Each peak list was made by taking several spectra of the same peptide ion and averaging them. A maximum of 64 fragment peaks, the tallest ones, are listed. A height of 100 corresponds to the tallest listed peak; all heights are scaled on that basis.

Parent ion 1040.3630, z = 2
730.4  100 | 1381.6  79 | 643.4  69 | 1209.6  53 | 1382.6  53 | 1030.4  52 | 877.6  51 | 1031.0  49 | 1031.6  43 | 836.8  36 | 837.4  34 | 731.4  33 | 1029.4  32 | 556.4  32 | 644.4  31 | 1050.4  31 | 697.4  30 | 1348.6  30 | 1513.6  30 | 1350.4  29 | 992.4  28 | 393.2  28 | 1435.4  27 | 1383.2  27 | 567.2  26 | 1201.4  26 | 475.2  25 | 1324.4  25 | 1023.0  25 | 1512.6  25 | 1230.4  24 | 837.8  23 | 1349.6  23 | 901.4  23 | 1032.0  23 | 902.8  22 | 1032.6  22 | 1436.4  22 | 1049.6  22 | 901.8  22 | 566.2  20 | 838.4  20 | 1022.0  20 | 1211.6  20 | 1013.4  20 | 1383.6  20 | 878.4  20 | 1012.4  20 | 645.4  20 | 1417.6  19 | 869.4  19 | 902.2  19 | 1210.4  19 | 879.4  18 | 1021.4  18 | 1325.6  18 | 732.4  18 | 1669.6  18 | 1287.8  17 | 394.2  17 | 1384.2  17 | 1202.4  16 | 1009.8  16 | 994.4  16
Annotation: 393.2 y3 | 556.4 y4 | 643.4 y5 | 644.4 y5 13C | 730.4 y6 | 731.4 y6 13C | 836.8 y14++ | 877.6 y7 | 878.4 y7 13C | 992.4 y8 | 1013.4 b8-H2O | 1049.6 y9 | 1209.6 y10 | 1210.4 y10 13C | 1324.4 y11 | 1325.6 y11 13C | 1350.4 b11 | 1381.6 y12 | 1382.6 y12 13C | 1512.6 y13 | 1669.6 b14-H2O
Sequence: (+42.01)-SYDC(+57.02)MGDC(+57.02)GDFSSYMSR (prob. 99%)
Elemental formula: C83H118N22O33S4
Monoisotopic mass: 2078.7114 Da
Bond coverage: 12 of 16
Order not shown by the fragments: S1-D3, M15-R17

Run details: The sample originates from Danio rerio. The fragments were produced by CID. Fragments were measured at unit resolution, so match them within 0.5 m/z.